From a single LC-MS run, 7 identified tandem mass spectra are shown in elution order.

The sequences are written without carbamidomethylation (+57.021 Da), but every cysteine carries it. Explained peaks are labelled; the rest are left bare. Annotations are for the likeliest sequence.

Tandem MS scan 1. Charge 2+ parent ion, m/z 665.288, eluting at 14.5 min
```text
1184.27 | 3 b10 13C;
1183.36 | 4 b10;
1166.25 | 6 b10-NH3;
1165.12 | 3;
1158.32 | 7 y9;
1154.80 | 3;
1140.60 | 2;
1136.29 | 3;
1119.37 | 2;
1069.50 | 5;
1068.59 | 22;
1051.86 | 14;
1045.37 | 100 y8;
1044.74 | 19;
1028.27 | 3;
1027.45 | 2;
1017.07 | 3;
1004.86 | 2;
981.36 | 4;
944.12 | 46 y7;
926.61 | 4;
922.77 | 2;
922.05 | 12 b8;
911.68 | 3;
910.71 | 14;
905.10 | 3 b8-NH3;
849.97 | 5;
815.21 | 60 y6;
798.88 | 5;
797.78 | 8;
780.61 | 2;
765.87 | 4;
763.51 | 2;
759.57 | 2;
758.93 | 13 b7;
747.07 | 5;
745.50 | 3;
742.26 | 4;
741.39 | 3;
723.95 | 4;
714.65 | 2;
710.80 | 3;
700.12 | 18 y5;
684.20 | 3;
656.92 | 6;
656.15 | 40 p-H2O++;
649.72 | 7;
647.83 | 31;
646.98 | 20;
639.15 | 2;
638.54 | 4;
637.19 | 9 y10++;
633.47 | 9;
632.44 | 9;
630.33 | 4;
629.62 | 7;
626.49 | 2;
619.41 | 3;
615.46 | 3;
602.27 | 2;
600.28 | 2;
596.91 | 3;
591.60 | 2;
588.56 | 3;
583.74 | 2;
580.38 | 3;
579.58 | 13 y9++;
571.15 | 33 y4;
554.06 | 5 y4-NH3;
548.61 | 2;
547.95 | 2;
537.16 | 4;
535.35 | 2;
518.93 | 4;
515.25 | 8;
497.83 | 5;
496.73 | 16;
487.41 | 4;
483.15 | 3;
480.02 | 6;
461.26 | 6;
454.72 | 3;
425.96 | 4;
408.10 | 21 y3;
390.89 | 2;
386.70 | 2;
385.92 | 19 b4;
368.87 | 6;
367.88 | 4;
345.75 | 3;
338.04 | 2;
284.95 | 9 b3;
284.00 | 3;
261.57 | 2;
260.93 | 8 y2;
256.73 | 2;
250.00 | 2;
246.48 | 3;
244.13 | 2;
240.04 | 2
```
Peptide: GNITEDEYM[+15.9949]NK
Estimated confidence: 99%
Close rivals: none close

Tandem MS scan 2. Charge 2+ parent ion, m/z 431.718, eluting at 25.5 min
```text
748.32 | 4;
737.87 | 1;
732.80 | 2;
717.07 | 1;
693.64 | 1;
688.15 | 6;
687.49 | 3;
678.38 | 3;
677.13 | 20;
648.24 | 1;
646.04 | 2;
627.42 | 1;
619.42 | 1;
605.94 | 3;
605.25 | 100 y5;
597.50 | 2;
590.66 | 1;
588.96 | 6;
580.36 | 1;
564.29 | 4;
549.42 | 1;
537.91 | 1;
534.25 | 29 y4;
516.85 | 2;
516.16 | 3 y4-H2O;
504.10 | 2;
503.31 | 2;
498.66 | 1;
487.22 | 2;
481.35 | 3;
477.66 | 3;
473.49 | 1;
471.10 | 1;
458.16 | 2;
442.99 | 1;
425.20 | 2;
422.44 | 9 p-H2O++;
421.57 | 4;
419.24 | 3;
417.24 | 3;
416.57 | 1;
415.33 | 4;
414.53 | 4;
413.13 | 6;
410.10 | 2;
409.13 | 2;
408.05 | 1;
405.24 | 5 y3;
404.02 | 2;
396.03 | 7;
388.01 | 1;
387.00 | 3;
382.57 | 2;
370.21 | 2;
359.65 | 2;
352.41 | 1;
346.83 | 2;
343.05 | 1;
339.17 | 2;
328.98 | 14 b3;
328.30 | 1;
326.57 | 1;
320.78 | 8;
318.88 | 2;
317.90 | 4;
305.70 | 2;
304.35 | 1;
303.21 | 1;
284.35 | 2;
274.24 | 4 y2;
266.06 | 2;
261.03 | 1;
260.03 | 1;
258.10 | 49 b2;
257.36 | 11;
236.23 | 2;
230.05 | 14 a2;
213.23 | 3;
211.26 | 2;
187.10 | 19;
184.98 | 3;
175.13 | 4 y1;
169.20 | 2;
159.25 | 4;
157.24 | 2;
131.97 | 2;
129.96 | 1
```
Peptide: AWAEMVR
Estimated confidence: 99%
Close rivals: none close

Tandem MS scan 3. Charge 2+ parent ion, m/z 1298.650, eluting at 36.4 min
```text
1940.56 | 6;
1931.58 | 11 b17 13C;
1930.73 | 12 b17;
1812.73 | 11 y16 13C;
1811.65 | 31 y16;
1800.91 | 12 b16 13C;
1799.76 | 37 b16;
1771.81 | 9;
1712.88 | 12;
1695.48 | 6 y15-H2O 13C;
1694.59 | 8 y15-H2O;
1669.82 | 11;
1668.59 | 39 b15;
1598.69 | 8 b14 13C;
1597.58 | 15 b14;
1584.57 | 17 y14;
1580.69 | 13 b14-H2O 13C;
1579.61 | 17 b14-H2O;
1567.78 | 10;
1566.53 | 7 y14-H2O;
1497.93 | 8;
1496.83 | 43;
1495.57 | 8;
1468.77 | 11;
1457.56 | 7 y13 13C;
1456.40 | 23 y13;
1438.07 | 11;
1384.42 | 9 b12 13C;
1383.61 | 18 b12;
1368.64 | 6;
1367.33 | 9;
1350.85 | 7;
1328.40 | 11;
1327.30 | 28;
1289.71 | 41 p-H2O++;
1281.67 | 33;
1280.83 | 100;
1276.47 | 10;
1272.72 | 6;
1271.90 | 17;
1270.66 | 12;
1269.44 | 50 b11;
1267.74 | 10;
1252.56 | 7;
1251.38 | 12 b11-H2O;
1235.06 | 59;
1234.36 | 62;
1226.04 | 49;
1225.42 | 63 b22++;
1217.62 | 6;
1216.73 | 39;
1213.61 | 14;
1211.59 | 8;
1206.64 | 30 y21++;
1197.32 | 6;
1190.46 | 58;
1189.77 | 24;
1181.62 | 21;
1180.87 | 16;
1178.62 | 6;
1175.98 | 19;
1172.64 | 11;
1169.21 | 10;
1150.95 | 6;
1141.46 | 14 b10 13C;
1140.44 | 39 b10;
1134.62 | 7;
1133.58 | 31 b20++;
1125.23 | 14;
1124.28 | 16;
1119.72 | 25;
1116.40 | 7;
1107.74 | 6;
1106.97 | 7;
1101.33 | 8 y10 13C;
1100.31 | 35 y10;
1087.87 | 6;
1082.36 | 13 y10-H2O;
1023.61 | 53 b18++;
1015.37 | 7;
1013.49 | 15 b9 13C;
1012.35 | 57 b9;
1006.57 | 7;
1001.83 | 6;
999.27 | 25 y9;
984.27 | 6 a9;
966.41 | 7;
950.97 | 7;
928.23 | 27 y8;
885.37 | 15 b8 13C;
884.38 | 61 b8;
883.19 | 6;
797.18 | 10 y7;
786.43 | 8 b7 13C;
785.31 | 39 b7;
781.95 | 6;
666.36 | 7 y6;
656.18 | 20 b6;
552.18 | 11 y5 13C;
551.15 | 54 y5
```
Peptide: ALGREEEVQKENLTAMMDGYIAK
Estimated confidence: 99%
Close rivals: none close

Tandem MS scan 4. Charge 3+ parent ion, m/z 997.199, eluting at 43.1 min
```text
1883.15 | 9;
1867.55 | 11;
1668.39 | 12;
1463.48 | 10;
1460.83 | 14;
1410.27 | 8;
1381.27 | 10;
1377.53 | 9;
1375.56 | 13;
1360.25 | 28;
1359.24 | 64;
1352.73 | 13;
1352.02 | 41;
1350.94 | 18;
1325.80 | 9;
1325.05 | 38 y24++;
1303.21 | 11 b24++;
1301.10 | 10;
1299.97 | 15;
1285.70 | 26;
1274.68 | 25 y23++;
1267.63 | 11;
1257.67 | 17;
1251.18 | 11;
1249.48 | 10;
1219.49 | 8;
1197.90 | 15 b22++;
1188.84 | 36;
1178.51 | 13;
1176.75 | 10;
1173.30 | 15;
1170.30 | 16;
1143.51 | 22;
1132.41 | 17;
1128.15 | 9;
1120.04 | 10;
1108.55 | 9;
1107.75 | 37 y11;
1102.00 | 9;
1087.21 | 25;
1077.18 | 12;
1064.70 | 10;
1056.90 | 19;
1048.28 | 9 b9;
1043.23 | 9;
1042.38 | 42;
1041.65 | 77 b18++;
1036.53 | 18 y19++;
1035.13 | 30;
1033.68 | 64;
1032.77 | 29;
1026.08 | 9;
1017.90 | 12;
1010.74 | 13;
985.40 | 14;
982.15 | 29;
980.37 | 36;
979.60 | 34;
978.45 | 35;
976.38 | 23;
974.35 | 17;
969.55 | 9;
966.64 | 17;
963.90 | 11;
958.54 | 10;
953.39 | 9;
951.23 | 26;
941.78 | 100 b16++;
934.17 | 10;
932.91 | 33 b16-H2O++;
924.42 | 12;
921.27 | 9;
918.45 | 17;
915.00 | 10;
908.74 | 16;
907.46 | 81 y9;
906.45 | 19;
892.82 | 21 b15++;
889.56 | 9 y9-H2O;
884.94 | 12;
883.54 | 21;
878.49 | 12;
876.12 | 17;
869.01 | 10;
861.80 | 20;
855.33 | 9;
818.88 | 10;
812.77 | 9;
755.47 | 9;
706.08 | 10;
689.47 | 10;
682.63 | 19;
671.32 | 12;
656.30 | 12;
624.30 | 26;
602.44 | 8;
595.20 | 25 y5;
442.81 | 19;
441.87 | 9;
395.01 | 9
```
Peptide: NLITGEQYEESYDKLVLSPGASPILPR
Estimated confidence: 90%
Close rivals: none close

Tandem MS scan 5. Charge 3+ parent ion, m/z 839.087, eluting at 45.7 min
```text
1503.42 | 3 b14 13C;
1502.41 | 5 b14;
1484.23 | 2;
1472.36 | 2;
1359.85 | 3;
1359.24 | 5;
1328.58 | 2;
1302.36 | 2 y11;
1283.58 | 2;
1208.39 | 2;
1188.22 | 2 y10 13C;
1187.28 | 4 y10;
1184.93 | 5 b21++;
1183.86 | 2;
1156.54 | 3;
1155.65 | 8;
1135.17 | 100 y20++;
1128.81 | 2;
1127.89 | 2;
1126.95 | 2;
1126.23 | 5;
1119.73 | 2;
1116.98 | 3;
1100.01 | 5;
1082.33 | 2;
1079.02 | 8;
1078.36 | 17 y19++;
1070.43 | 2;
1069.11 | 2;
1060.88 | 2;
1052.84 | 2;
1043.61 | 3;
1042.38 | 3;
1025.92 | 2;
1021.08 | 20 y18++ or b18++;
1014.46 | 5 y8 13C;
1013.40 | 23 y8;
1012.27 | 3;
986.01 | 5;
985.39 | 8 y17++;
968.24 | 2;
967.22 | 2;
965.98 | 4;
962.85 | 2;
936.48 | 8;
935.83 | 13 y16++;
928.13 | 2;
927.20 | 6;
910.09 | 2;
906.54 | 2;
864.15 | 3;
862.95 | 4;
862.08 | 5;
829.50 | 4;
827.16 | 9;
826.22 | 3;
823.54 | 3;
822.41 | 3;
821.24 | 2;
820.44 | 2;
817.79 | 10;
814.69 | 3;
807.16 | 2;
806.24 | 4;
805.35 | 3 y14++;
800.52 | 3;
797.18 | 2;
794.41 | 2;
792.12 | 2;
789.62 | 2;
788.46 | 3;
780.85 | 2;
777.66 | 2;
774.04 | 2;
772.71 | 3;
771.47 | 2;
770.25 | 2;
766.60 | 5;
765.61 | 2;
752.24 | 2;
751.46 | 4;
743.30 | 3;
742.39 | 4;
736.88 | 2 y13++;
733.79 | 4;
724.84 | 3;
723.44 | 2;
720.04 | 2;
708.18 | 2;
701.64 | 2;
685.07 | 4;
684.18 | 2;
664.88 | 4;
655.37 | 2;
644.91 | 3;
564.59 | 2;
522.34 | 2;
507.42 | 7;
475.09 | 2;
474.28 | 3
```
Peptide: VM[+15.9949]LDAVFNHIGDSSPQWQDVLK
Estimated confidence: 99%
Close rivals: none close

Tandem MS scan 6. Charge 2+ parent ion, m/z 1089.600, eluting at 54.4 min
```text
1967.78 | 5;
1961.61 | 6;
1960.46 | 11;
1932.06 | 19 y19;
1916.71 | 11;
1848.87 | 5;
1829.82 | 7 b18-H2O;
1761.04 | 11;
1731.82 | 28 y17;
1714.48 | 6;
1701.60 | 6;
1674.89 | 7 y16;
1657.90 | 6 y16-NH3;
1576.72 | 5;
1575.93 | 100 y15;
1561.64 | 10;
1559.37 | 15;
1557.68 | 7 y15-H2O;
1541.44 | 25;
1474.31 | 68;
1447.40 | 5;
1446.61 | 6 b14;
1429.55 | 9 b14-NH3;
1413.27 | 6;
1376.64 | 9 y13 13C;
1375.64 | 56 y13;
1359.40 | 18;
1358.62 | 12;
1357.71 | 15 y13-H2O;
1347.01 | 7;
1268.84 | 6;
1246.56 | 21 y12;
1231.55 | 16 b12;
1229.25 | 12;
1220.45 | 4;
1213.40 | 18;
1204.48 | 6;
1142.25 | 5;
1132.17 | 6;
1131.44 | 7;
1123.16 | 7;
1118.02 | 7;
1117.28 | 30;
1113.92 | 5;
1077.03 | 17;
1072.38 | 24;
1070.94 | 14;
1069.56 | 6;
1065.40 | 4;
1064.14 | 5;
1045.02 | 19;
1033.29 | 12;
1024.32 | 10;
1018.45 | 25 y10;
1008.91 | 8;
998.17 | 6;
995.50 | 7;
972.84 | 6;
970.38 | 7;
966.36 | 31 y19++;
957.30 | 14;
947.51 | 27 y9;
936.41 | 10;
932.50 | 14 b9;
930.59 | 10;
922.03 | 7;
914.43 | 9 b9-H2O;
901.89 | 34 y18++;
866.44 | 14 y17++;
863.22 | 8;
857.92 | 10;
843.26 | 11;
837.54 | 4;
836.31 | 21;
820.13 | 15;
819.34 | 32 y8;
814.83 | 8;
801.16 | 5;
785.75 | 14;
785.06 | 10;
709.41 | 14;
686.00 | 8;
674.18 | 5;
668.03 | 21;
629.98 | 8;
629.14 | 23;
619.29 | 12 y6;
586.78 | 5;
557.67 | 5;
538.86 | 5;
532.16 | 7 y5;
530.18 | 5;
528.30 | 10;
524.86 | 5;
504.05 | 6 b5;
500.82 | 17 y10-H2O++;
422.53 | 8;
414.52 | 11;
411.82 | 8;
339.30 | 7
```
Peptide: VFEAGVTVEEVAKSISNSLAK
Estimated confidence: 99%
Close rivals: none close

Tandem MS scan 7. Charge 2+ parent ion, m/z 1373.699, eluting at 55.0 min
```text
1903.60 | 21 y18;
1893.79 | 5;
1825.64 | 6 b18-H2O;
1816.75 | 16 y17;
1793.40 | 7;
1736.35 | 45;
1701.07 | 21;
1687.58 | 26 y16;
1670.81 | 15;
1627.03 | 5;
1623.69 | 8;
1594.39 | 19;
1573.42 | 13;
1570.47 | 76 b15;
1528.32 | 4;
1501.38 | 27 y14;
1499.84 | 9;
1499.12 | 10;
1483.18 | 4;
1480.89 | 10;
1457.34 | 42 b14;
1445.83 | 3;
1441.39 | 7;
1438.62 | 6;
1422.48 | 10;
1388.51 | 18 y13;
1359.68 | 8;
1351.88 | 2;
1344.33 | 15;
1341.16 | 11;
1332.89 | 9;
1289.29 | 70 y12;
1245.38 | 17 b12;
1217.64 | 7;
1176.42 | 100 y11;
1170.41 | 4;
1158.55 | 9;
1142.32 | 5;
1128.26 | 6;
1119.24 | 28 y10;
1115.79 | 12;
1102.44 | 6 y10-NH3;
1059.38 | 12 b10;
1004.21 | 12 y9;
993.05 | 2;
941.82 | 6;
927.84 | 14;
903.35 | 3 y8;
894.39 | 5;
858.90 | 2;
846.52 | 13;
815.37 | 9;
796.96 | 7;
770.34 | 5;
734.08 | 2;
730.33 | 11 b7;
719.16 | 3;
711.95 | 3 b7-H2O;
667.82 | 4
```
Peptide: MIAGLEDISEGELVIGDTLM[+15.9949]NDVAPK
Estimated confidence: 90%
Close rivals: none close

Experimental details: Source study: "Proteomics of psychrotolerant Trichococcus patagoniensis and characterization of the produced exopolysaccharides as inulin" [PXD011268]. The sample is from Trichococcus patagoniensis. Conditions of this sample: strain: DSM 18806T; material: cells; treatment: growth at 0 °C; extract: French press lysate, in-gel tryptic digest; fraction: gel slice b. Cleavage enzyme: trypsin. The instrument in this experiment was LTQ Orbitrap; ions were fragmented by CID. Low-resolution MS/MS; allow 0.5 m/z on fragment masses.